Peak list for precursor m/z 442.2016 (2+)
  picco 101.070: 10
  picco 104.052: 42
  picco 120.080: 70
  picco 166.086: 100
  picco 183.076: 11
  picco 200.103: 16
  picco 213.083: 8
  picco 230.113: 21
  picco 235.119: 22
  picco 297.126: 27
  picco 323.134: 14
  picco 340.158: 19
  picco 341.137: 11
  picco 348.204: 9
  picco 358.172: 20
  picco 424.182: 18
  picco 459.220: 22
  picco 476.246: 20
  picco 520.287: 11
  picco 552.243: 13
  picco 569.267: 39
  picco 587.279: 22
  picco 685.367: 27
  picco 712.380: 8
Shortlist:
1. QTQTQMF (very high)
Modifications: none
Molecular formula: C37H58N10O13S
Theoretical neutral mass: 882.3906 Da
Backbone bonds with an ion: 5 of 6
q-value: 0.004
Specificity: one end was not made by the enzyme
Residues the ladder does not order: Q1-T2
Peak assignments: [(101.070, "a1"), (104.052, "immonium M"), (120.080, "immonium F"), (166.086, "y1"), (213.083, "b2-NH3"), (230.113, "b2"), (297.126, "y2"), (340.158, "b3-H2O"), (358.172, "b3"), (459.220, "b4"), (569.267, "b5-H2O"), (587.279, "b5")]

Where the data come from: The protease used was trypsin. Acquisition instrument: LTQ Orbitrap Elite.